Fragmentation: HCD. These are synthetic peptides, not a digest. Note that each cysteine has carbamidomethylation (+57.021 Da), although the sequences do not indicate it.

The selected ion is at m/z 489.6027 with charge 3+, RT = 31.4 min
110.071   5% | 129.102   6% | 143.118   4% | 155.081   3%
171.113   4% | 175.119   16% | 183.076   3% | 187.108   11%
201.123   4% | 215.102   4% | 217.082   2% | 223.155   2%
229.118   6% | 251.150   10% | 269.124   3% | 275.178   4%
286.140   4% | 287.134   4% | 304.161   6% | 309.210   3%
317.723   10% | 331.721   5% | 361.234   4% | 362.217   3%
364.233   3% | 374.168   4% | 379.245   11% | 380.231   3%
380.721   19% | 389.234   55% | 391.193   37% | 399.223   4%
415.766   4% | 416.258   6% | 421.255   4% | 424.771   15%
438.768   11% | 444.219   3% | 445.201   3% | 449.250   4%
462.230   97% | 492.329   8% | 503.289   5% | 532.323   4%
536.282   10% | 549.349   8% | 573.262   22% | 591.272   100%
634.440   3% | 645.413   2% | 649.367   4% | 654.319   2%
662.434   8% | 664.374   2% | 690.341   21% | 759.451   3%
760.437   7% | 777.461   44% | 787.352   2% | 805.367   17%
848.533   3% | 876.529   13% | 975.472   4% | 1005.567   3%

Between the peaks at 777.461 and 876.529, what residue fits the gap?
The two peaks differ by 99.068; this matches valine (V), residue mass 99.068.

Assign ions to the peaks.
y1 (175.119); y2 (304.161); y3 (391.193); y4 (462.230); y5 (591.272); y6 (690.341); y7 (805.367); y9 (975.472); b3 (379.245); b4 (492.329); b5 (549.349); b5(2+) (275.178); b6 (662.434); b6(2+) (331.721); b7 (777.461); b7(2+) (389.234); b8 (876.529); b8(2+) (438.768); b9 (1005.567); b9(2+) (503.289); y2-NH3 (287.134); y3-NH3 (374.168); y4-H2O (444.219); y4-NH3 (445.201); y5-H2O (573.262); y7-H2O (787.352); b3-H2O (361.234); b3-NH3 (362.217); b5-NH3 (532.323); b6-NH3 (645.413); b7-H2O (759.451); b7-NH3 (760.437); b7-H2O(2+) (380.231); b7-NH3(2+) (380.721); a6 (634.440); a8 (848.533); int. LG-CO (143.118); int. LG (171.113); int. DV-CO (187.108); int. LD-CO (201.123); int. DV (215.102); int. SE (217.082); int. LH-CO (223.155); int. LD (229.118); int. LH (251.150); int. GLD (286.140); int. LHL (364.233); int. LGLD (399.223); int. LHLG (421.255); H immonium (110.071)

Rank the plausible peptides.
KLHLGLDVEASER
ID confidence: 99%